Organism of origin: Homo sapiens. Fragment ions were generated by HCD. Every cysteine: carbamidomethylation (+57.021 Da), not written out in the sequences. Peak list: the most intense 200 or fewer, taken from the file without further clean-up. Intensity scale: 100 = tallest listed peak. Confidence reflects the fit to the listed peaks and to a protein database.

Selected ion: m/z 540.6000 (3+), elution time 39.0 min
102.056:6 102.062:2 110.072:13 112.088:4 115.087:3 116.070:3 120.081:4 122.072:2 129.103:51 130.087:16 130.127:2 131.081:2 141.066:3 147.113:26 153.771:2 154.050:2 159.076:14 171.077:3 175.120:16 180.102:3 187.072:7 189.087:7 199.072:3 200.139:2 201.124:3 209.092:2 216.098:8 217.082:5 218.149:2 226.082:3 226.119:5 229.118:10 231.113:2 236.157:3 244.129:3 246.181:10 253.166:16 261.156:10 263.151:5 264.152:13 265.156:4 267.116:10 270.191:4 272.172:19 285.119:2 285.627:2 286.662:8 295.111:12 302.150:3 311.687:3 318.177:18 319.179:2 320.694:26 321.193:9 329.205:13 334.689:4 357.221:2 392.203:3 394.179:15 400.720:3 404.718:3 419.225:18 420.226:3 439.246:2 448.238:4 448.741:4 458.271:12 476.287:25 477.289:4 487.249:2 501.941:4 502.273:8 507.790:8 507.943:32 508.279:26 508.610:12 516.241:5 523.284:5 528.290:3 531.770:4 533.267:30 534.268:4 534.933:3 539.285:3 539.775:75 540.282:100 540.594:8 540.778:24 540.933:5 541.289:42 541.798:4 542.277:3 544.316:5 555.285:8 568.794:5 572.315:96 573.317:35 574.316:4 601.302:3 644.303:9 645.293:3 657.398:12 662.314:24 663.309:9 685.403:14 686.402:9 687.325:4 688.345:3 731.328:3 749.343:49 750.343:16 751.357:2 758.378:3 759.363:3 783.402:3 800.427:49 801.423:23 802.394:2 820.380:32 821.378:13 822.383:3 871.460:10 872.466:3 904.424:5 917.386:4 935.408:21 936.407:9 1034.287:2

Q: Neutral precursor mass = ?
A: 1618.778 Da, the result of (m/z minus 1.00728) times 3.

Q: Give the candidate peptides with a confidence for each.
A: LRSTNLDASENTGNK
Assignment confidence: 90%

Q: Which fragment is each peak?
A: {"102.056": "E immonium", "112.088": "R-NH3 immonium", "129.103": "y1-H2O", "130.087": "y1-NH3", "131.081": "y2 2+", "141.066": "internal AS-H2O", "147.113": "y1", "159.076": "internal AS", "171.077": "internal ST-H2O", "187.072": "internal DA", "189.087": "internal ST", "199.072": "internal SE-H2O", "201.124": "internal LD-CO", "216.098": "internal TN", "217.082": "internal SE", "229.118": "internal LD", "244.129": "y2-NH3", "253.166": "b2-NH3", "261.156": "y2", "270.191": "b2", "286.662": "b5 2+", "318.177": "y3", "319.179": "y3 iso1", "334.689": "b6-NH3 2+", "357.221": "b3", "392.203": "b7-NH3 2+", "400.720": "b7 2+", "419.225": "y4", "420.226": "y4 iso1", "458.271": "b4", "516.241": "y5-NH3", "533.267": "y5", "534.268": "y5 iso1", "534.933": "prec-NH3 3+", "555.285": "b5-NH3", "572.315": "b5", "573.317": "b5 iso1", "574.316": "b5 iso2", "601.302": "b11 2+", "644.303": "y6-H2O", "645.293": "y6-NH3", "662.314": "y6", "685.403": "b6", "686.402": "b6 iso1", "731.328": "y7-H2O", "749.343": "y7", "750.343": "y7 iso1", "783.402": "b7-NH3", "800.427": "b7", "801.423": "b7 iso1", "820.380": "y8", "821.378": "y8 iso1", "822.383": "y8 iso2", "871.460": "b8", "872.466": "b8 iso1", "917.386": "y9-H2O", "935.408": "y9", "936.407": "y9 iso1"}

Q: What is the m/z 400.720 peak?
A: At m/z 400.720 the ion is b7 2+, which denotes the first 7 residues (LRSTNLD), charge 2+.